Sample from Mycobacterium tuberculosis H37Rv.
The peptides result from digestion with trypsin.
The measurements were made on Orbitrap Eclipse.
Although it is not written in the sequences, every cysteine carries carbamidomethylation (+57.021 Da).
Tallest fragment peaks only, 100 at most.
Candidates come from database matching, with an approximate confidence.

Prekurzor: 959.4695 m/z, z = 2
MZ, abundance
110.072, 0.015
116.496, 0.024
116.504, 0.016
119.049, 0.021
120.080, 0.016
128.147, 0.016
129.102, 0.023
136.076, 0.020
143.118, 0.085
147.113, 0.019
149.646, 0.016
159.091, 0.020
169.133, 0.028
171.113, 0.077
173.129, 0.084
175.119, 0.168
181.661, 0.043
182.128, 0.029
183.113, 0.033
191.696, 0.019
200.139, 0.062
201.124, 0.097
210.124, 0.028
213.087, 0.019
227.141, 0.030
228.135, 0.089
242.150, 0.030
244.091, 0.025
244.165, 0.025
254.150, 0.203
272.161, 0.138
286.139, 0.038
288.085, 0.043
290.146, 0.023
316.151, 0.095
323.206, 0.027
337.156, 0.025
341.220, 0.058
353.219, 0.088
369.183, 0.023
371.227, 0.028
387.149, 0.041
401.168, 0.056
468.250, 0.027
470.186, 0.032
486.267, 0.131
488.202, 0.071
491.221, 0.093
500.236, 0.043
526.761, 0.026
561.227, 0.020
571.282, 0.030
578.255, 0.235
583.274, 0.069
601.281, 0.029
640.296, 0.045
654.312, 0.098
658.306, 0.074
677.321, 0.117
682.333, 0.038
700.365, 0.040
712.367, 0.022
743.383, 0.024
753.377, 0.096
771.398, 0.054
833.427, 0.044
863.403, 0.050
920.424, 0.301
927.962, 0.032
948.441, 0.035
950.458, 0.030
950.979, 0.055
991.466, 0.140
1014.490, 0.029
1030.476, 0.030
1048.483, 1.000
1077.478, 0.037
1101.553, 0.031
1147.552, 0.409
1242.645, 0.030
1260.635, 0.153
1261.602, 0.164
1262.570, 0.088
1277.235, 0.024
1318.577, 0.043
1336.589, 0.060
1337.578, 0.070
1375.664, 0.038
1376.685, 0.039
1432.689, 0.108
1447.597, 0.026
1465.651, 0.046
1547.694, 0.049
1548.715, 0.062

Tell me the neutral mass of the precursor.
Computed: 1916.924 Da. Method: (m/z − 1.00728) × 2.

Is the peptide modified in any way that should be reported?
No, nothing to report.

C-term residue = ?
It is arginine (R).

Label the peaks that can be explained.
175.119 y1 +R | 290.146 y2 +D | 491.221 y5 +GGS | 578.255 y6 +S | 677.321 y7 +V | 863.403 y8 +W | 920.424 y9 +G | 991.466 y10 +A | 1048.483 y11 +G | 1147.552 y12 +V | 1260.635 y13 +L | 1375.664 y14 +D | 1432.689 y15 +G | 171.113 b2 +AV | 272.161 b3 +T | 371.227 b4 +V | 658.306 b7 +DGD | 561.227 y6-NH3 | 1030.476 y11-H2O | 254.150 b3-H2O | 353.219 b4-H2O | 468.250 b5-H2O | 640.296 b7-H2O | 753.377 b8-H2O | 143.118 a2 | 244.165 a3 | 950.458 precursor-H2O++ | 173.129 int(VT-CO) | 183.113 int(VT-H2O) | 201.124 int(VT) | 228.135 int(VGA) | 286.139 int(GDL) | 288.085 int(DGD) | 316.151 int(TVD) | 341.220 int(LVGA) | 387.149 int(VDGD) | 401.168 int(DGDL) | 159.091 imm(W)

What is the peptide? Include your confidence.
AVTVDGDLVGAGWVSGGSDR, 0.99

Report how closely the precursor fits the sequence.
The m/z should be 959.4687 in theory, so the error is +0.8 ppm.

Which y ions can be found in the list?
y1, y2, y5, y6, y7, y8, y9, y10, y11, y12, y13, y14 and y15.